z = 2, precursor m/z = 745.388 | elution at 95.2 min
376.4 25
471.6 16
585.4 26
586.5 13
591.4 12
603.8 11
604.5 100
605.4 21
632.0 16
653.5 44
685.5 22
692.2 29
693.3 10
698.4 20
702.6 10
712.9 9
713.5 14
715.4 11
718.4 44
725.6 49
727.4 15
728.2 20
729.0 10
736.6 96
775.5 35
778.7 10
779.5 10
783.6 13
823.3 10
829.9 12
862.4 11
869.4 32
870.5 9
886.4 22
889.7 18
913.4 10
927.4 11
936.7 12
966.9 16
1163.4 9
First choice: QVVC[Carbamidomethyl]DLGNPMK[TMT6plex] (99%)
Mods: carbamidomethylation on C4 and a TMT 6/10/11-plex tag on K11 | Chemical formula: C60[13C]4H109N16[15N]O19S2 | Monoisotopic mass: 1488.7632 Da | Explained intensity: 53% | Backbone bonds with an ion: 5 of 10 | From protein: Integrin alpha-V (Itgav, P43406) | Residues: 708-718 | Order not shown by the fragments: Q1-V2, V3-L6, P9-M10
Ions assigned:
376.4 25 y1
471.6 16 ?
585.4 26 b5-NH3
586.5 13 b5-NH3 13C
591.4 12 ?
603.8 11 ?
604.5 100 y3
605.4 21 y3 13C
632.0 16 y9++
653.5 44 ?
685.5 22 ?
692.2 29 ?
693.3 10 ?
698.4 20 b6-NH3
702.6 10 ?
712.9 9 ?
713.5 14 ?
715.4 11 b6
718.4 44 y4
725.6 49 ?
727.4 15 ?
728.2 20 ?
729.0 10 ?
736.6 96 prec-H2O++
775.5 35 y5
778.7 10 ?
779.5 10 ?
783.6 13 ?
823.3 10 ?
829.9 12 ?
862.4 11 ?
869.4 32 b8-NH3
870.5 9 b8-NH3 13C
886.4 22 b8
889.7 18 ?
913.4 10 ?
927.4 11 ?
936.7 12 ?
966.9 16 ?
1163.4 9 ?

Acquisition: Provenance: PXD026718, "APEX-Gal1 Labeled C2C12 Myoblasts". Organism of origin: Mus musculus. Experimental condition: strain: C2C12; material: myoblast cells; treatment: APEX-galectin-1 proximity labeling; extract: streptavidin enrichment of biotinylated proteins. Proteolytic enzyme: trypsin. The instrument was Orbitrap Fusion, and the fragmentation method was CID. MS2 resolution: low (0.5 m/z tolerance).